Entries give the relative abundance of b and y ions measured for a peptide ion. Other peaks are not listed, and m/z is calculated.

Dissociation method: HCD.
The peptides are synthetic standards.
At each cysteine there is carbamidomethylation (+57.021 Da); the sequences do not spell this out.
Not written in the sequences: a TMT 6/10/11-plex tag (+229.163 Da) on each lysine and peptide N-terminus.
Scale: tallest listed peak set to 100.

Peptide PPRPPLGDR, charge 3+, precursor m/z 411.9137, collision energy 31
	175.119; 100.0 y1
	279.156; 8.0 y5²⁺
	290.146; 1.0 y2
	290.692; 67.0 b3²⁺
	327.223; 12.0 b1
	327.682; 34.0 y6²⁺
	339.218; 4.0 b4²⁺
	347.167; 15.0 y3
	405.733; 2.0 y7²⁺
	444.287; 10.0 b6²⁺
	454.259; 11.0 y8²⁺
	460.251; 13.0 y4
	472.798; 13.0 b7²⁺
	530.311; 93.0 b8²⁺
	557.304; 39.0 y5
	580.377; 5.0 b3
	654.357; 70.0 y6

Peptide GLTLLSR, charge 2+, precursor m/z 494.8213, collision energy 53
	175.119; 100.0 y1
	262.151; 17.0 y2
	287.192; 60.0 b1
	375.235; 7.0 y3
	400.276; 74.0 b2
	488.319; 4.0 y4
	501.323; 82.0 b3
	589.367; 3.0 y5
	614.407; 11.0 b4

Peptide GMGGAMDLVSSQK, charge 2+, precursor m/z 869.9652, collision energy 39
	287.192; 27.0 b1
	376.276; 36.0 y1
	418.232; 18.0 b2
	475.254; 12.0 b3
	504.334; 14.0 y2
	532.275; 15.0 b4
	591.366; 25.0 y3
	603.312; 25.0 b5
	678.398; 46.0 y4
	734.353; 12.0 b6
	777.467; 15.0 y5
	849.380; 100.0 b7
	890.551; 27.0 y6
	962.464; 34.0 b8
	1005.578; 9.0 y7
	1061.532; 25.0 b9
	1136.618; 5.0 y8
	1148.564; 7.0 b10
	1235.596; 3.0 b11
	1264.677; 3.0 y10
	1321.698; 7.0 y11
	1363.655; 4.0 b12

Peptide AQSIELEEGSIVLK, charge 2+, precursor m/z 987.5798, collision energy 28
	301.207; 31.0 b1
	376.276; 100.0 y1
	429.266; 38.0 b2
	489.360; 77.0 y2
	516.298; 29.0 b3
	588.428; 49.0 y3
	629.382; 59.0 b4
	701.512; 13.0 y4
	758.425; 64.0 b5
	788.544; 15.0 y5
	845.566; 53.0 y6
	871.509; 44.0 b6
	974.608; 48.0 y7
	1000.551; 51.0 b7
	1103.651; 31.0 y8
	1129.594; 46.0 b8
	1186.615; 10.0 b9
	1216.735; 38.0 y9
	1273.647; 22.0 b10
	1345.778; 33.0 y10
	1386.731; 23.0 b11
	1458.862; 10.0 y11
	1485.800; 27.0 b12
	1545.894; 16.0 y12
	1598.884; 25.0 b13

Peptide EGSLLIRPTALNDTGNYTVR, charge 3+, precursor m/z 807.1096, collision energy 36
	175.119; 64.0 y1
	274.187; 8.0 y2
	359.213; 18.0 b1
	375.235; 4.0 y3
	416.234; 6.0 b2
	499.813; 46.0 b7²⁺
	503.266; 14.0 b3
	538.298; 6.0 y4
	548.340; 1.0 b8²⁺
	598.864; 3.0 b9²⁺
	616.350; 39.0 b4
	634.382; 11.0 b10²⁺
	652.341; 5.0 y5
	690.924; 12.0 b11²⁺
	709.363; 10.0 y6
	711.355; 6.0 y13²⁺
	729.434; 60.0 b5
	747.946; 16.0 b12²⁺
	805.459; 100.0 b13²⁺
	810.410; 96.0 y7
	842.518; 26.0 b6
	845.947; 3.0 y15²⁺
	855.983; 11.0 b14²⁺
	884.494; 19.0 b15²⁺
	902.489; 6.0 y16²⁺
	925.437; 13.0 y8
	941.515; 53.0 b16²⁺
	959.031; 3.0 y17²⁺
	998.620; 3.0 b7
	1002.547; 5.0 y18²⁺
	1023.047; 16.0 b17²⁺
	1031.058; 28.0 y19²⁺
	1039.480; 23.0 y9
	1073.571; 14.0 b18²⁺
	1123.105; 17.0 b19²⁺
	1152.564; 15.0 y10
	1223.601; 13.0 y11
	1324.649; 6.0 y12
	1421.702; 52.0 y13

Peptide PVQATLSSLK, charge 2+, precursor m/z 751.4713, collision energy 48
	327.223; 16.0 b1
	376.276; 100.0 y1
	426.291; 96.0 b2
	489.360; 24.0 y2
	554.350; 97.0 b3
	576.392; 19.0 y3
	625.387; 44.0 b4
	663.424; 21.0 y4
	726.435; 28.0 b5
	776.508; 8.0 y5
	839.519; 7.0 b6
	877.556; 7.0 y6
	926.551; 5.0 b7
	948.593; 4.0 y7

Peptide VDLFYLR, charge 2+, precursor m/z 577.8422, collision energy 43
	175.119; 96.0 y1
	288.203; 11.0 y2
	329.239; 14.0 b1
	444.266; 100.0 b2
	451.266; 8.0 y3
	557.350; 79.0 b3
	598.335; 8.0 y4
	704.418; 91.0 b4
	711.419; 69.0 y5
	826.446; 18.0 y6
	867.481; 23.0 b5

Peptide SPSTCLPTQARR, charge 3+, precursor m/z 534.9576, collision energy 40
	175.119; 100.0 y1
	201.632; 2.8 y3²⁺
	265.662; 5.6 y4²⁺
	316.185; 4.2 y5²⁺
	317.202; 68.1 b1
	331.220; 4.2 y2
	364.712; 52.8 y6²⁺
	402.257; 6.9 y3
	414.255; 1.4 b2
	421.254; 9.7 y7²⁺
	501.287; 58.3 b3
	530.316; 11.1 y4
	551.793; 5.6 y9²⁺
	595.309; 5.6 y10²⁺
	602.335; 98.6 b4
	631.363; 15.3 y5
	643.835; 52.8 y11²⁺
	714.877; 12.5 b11²⁺
	728.416; 72.2 y6
	762.365; 94.4 b5
	841.500; 6.9 y7
	875.449; 20.8 b6
	1001.531; 4.2 y8
	1073.550; 1.4 b8
	1102.579; 2.8 y9
	1189.611; 2.8 y10
	1201.608; 1.4 b9

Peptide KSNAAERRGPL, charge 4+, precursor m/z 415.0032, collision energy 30
	229.155; 14.3 y2
	286.176; 4.3 y3
	294.218; 10.0 b1²⁺
	299.693; 100.0 y5²⁺
	337.734; 8.6 b2²⁺
	394.755; 81.4 b3²⁺
	405.912; 7.1 b7³⁺
	430.274; 91.4 b4²⁺
	435.251; 2.9 y8²⁺
	442.277; 7.1 y4
	457.946; 7.1 b8³⁺
	465.792; 27.1 b5²⁺
	476.953; 18.6 b9³⁺
	492.273; 2.9 y9²⁺
	530.314; 67.1 b6²⁺
	535.789; 12.9 y10²⁺
	608.364; 4.3 b7²⁺

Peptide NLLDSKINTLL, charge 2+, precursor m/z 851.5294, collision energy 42
	245.186; 2.0 y2
	344.213; 100.0 b1
	457.297; 60.0 b2
	565.353; 37.0 b6²⁺
	570.381; 28.0 b3
	621.895; 14.0 b7²⁺
	678.916; 45.0 b8²⁺
	685.408; 78.0 b4
	729.440; 14.0 b9²⁺
	772.440; 18.0 b5
	785.982; 3.0 b10²⁺
	930.619; 2.0 y6
	1017.651; 12.0 y7
	1129.698; 2.0 b6
	1132.677; 5.0 y8
	1245.762; 4.0 y9
	1358.846; 1.0 y10

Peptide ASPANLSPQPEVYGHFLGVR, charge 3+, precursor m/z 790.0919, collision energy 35
	175.119; 24.0 y1
	301.207; 15.0 b1
	331.209; 7.0 y3
	388.239; 33.0 b2
	444.293; 9.0 y4
	474.756; 4.0 y8²⁺
	556.329; 26.0 b4
	591.361; 14.0 y5
	637.338; 12.0 y11²⁺
	670.372; 100.0 b5
	728.420; 11.0 y6
	783.456; 36.0 b6
	785.442; 27.0 y7
	870.488; 59.0 b7
	1047.573; 27.0 y9
	1095.600; 10.0 b9
	1176.616; 12.0 y10
	1273.669; 86.0 y11
	1401.727; 6.0 y12
	1498.780; 24.0 y13

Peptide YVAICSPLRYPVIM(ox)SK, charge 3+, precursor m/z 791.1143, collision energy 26
	376.276; 20.0 y1
	393.234; 60.0 b1
	492.302; 60.0 b2
	563.339; 40.0 b3
	610.343; 20.0 y3
	645.366; 60.0 b9²⁺
	676.423; 40.0 b4
	723.427; 20.0 y4
	724.928; 40.0 y10²⁺
	726.897; 60.0 b10²⁺
	768.445; 40.0 y11²⁺
	824.958; 20.0 b12²⁺
	836.454; 20.0 b5
	848.460; 60.0 y12²⁺
	905.002; 40.0 y13²⁺
	919.548; 80.0 y6
	923.486; 40.0 b6
	940.520; 100.0 y14²⁺
	990.055; 100.0 y15²⁺
	1082.612; 20.0 y7